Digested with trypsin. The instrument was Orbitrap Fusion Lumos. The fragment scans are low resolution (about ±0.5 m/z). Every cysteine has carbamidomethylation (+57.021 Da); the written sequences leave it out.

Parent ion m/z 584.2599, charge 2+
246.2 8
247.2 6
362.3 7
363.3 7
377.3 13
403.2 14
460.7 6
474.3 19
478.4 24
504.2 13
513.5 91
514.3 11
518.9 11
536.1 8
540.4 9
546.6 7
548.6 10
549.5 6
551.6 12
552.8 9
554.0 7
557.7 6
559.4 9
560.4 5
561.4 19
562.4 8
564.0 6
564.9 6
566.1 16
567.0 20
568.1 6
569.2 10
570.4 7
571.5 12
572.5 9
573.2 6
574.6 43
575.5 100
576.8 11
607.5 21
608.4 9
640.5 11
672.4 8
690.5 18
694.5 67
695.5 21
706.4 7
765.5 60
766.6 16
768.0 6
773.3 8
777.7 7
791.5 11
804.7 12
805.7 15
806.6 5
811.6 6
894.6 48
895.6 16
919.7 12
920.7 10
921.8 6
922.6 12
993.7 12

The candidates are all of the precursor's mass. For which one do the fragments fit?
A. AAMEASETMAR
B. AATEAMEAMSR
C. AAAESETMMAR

A
b and y ion matches: 16 for A, 5 for B and 8 for C.

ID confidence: almost certain, 99%
Annotation:
ion	m/z
a3 or y2	246.2
y3	377.3
b4	403.2
b5	474.3
y4	478.4
y9++	513.5
b6	561.4
b6 M+1	562.4
prec-H2O++	575.5
y5	607.5
y5 M+1	608.4
b7-H2O	672.4
b7	690.5
y6	694.5
y6 M+1	695.5
y7	765.5
y7 M+1	766.6
b8	791.5
y8	894.6
y8 M+1	895.6
b9	922.6